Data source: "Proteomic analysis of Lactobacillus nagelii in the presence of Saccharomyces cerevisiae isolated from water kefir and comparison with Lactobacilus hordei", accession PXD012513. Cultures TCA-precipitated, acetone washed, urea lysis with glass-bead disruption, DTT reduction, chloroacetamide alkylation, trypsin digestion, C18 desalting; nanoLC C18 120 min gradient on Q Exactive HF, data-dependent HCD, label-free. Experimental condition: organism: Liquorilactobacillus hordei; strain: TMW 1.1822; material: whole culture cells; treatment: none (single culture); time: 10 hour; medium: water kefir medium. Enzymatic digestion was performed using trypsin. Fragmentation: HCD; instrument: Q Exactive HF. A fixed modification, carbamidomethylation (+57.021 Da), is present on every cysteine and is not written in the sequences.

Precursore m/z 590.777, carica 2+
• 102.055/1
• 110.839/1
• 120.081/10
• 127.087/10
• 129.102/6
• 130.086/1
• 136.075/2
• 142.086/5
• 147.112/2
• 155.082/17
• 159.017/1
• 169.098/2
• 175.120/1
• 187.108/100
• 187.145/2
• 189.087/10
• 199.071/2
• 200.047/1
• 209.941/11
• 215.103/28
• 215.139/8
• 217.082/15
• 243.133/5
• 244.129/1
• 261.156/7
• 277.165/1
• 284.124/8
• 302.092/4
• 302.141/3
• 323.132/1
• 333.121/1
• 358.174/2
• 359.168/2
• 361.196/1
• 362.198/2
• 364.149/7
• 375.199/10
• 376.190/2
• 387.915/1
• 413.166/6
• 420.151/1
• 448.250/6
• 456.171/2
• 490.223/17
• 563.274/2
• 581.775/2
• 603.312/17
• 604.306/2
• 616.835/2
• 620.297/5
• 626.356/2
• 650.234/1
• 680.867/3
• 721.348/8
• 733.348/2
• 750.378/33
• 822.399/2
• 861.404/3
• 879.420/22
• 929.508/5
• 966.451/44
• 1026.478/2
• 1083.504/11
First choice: DVSEFLDNNK (confidence 99%)
Modified residues: none
Molecular formula: C50H77N13O20
Intensity explained: 72%
Bond coverage: 8 of 9
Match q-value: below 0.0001
Taxon: Liquorilactobacillus hordei
Peak labels: 102.055 immonium E | 120.081 immonium F | 129.102 y1-H2O | 130.086 y1-NH3 | 147.112 y1 | 187.108 a2 | 189.087 int. SE-CO | 199.071 int. SE-H2O | 215.103 b2 | 217.082 int. SE | 244.129 y2-NH3 | 261.156 y2 | 284.124 b3-H2O | 358.174 y3-NH3 | 364.149 int. SEF | 375.199 y3 | 413.166 b4-H2O | 490.223 y4 | 581.775 p-H2O++ | 603.312 y5 | 733.348 y6-NH3 | 750.378 y6 | 861.404 y7-H2O | 879.420 y7 | 966.451 y8